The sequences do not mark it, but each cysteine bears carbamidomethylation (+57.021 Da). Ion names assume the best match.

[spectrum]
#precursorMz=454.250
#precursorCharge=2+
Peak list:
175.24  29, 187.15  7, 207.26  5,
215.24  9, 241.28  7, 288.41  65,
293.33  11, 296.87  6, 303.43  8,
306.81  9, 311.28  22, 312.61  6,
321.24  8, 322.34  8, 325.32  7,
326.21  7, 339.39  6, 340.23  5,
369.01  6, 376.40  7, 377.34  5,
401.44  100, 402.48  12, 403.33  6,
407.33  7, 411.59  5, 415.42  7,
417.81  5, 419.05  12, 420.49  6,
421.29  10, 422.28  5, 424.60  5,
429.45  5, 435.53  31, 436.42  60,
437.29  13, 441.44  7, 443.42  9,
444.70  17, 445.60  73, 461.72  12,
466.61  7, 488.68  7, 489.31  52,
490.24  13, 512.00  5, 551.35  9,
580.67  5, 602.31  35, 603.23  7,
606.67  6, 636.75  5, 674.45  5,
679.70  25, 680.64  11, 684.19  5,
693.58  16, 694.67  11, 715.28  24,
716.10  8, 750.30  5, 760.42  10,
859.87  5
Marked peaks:
175.24 y1 +R
288.41 y2 +L
401.44 y3 +L
679.70 y5 +DY
326.21 b3-H2O
489.31 b4-H2O
602.31 b5-H2O
445.60 prec-H2O++
402.48 y3 iso1
490.24 b4-H2O iso1
603.23 b5-H2O iso1
680.64 y5 iso1
Potential peptides: {"EVDYLLR": "65%"}
Observed mass: 906.485 Da

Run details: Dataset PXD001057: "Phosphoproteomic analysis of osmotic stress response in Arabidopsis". The biological source of the sample is Arabidopsis thaliana. Sample details: strain: Columbia-0; genotype: wild type; time: 10 d growth, 5 min treatment; medium: modified Murashige and Skoog liquid medium with 1% sucrose; extract: soluble fraction, phosphopeptides enriched by TiO2; fraction: SCX fraction 8. The experiment used LTQ Orbitrap as its mass spectrometer. Fragment m/z values are accurate only to about 0.5.